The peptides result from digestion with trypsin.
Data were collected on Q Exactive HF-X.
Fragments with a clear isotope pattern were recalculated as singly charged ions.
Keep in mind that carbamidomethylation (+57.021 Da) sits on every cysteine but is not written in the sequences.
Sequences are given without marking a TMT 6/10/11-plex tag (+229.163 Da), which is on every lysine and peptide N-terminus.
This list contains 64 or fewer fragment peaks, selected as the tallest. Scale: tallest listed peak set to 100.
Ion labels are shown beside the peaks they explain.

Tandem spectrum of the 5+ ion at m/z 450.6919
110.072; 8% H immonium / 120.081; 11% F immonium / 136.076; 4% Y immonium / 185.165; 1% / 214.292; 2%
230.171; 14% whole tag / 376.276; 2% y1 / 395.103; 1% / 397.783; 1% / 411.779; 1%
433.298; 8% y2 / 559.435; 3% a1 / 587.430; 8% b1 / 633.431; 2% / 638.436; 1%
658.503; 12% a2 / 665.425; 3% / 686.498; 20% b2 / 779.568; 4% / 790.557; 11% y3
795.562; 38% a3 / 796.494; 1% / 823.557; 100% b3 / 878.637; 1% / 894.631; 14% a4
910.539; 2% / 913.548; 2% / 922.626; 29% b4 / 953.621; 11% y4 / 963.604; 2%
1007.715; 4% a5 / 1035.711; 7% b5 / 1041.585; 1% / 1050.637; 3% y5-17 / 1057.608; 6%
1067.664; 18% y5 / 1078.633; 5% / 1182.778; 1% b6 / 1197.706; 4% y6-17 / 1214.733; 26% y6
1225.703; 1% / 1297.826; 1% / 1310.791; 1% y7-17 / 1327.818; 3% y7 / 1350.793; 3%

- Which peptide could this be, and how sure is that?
  KVHVIFNYKGK (confident)

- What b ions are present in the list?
  b1, b2, b3, b4, b5 and b6.